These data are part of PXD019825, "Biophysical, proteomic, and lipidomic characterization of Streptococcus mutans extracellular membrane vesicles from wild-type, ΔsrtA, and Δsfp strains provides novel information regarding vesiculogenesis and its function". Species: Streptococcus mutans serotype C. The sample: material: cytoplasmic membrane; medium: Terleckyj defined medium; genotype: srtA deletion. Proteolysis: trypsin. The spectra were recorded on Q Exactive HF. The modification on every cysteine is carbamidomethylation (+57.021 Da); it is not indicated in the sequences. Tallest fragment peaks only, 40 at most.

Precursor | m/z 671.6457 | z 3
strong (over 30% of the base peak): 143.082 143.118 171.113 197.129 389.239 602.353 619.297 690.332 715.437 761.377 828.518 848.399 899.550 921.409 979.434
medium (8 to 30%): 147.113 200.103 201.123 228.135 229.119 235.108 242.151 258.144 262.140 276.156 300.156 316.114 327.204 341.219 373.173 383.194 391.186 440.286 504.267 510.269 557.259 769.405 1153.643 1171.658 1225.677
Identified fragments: 147.113 -> y1 +K, 262.140 -> y2 +D, 391.186 -> y3 +E, 504.267 -> y4 +I, 619.297 -> y5 +D, 690.332 -> y6 +A, 761.377 -> y7 +A, 848.399 -> y8 +S, 979.434 -> y9 +M, 921.409 -> b7, 373.173 -> y3-H2O, 235.108 -> a2, 300.156 -> int(ADI)
Call: DFKNWTEIMSAADIEDK
Estimated probability: 99%
Could also be: none close
Chemical formula: C88H133N21O31S
Monoisotopic mass: 2011.9197 Da
Bonds covered: 10 of 16
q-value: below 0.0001
Protein: Chorismate synthase (aroC, Q8DUW1)
Protein's organism: Streptococcus mutans
Measured neutral mass: 2011.915 Da
Residues whose order the peaks leave open: D1-E7